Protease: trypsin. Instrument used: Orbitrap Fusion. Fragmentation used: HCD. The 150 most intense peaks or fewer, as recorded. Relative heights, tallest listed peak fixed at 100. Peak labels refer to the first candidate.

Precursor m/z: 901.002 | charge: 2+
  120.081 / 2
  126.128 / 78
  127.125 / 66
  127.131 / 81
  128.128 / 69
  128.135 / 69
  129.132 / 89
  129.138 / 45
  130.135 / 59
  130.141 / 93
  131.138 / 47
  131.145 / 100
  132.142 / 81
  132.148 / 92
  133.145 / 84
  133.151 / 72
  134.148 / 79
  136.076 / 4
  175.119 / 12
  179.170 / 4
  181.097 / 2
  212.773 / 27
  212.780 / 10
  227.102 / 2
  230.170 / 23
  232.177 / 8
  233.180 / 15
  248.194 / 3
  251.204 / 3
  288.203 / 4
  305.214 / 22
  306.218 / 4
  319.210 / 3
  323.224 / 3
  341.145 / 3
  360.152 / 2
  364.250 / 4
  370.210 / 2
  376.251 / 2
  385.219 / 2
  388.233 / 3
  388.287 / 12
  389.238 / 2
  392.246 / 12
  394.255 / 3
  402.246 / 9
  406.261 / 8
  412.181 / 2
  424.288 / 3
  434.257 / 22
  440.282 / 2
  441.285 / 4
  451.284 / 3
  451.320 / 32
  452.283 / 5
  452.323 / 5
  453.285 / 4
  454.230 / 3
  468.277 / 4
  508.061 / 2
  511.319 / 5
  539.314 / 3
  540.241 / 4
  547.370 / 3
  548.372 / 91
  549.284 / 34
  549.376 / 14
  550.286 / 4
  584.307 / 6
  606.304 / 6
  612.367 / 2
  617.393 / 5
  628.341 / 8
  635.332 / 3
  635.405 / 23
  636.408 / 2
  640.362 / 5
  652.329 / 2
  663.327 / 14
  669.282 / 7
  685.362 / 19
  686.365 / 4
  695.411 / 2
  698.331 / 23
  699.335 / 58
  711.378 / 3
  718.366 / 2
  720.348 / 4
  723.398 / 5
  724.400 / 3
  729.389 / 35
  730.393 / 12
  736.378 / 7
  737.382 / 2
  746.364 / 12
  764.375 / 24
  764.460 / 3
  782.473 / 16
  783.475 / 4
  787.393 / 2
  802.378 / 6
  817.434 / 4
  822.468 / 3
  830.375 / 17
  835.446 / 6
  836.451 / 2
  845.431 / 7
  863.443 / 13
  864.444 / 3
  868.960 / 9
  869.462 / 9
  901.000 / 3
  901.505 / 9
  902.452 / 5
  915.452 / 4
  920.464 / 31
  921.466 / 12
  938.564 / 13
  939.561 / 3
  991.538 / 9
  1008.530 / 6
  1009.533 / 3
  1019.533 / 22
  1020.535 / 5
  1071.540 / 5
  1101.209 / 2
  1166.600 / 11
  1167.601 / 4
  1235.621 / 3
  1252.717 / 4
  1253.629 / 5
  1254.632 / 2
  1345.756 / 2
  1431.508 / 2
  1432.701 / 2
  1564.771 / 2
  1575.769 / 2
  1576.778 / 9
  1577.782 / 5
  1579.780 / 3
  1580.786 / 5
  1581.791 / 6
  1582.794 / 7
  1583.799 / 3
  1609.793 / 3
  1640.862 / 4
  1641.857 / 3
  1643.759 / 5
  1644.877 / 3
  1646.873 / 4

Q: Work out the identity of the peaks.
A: 120.08 -> F immonium, 126.13 -> reporter, 127.13 -> reporter, 127.13 -> reporter, 128.13 -> reporter, 128.14 -> reporter, 129.13 -> reporter, 129.14 -> reporter, 130.14 -> reporter, 130.14 -> reporter, 131.14 -> reporter, 131.15 -> reporter, 132.14 -> reporter, 132.15 -> reporter, 133.15 -> reporter, 133.15 -> reporter, 134.15 -> reporter, 305.21 -> intact tag, 306.22 -> intact tag iso1, 406.26 -> a1, 434.26 -> b1, 451.32 -> y1, 452.32 -> y1 iso1, 548.37 -> y2, 549.28 -> b2, 549.38 -> y2 iso1, 550.29 -> b2 iso1, 606.30 -> b3, 617.39 -> y3-H2O, 635.33 -> a4, 635.41 -> y3, 636.41 -> y3 iso1, 663.33 -> b4, 736.38 -> a5, 737.38 -> a5 iso1, 746.36 -> b5-H2O, 764.38 -> b5, 764.46 -> y4-H2O, 782.47 -> y4, 783.48 -> y4 iso1, 835.45 -> a6, 836.45 -> a6 iso1, 845.43 -> b6-H2O, 863.44 -> b6, 864.44 -> b6 iso1, 901.00 -> parent²⁺, 920.46 -> b7, 921.47 -> b7 iso1, 938.56 -> y6, 939.56 -> y6 iso1, 991.54 -> a8, 1019.53 -> b8, 1020.54 -> b8 iso1, 1166.60 -> b9, 1167.60 -> b9 iso1, 1235.62 -> b10-H2O, 1252.72 -> y10, 1253.63 -> b10, 1254.63 -> b10 iso1

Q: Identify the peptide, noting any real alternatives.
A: [TMTpro]-EDGGTVGVFSPK[TMTpro]
How sure: 99%

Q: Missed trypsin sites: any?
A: Zero.

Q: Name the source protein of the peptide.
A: Kinesin-like protein (rCG_33069, A6HG97), residues 485 to 496 (not unique: other genes encoding it, 1).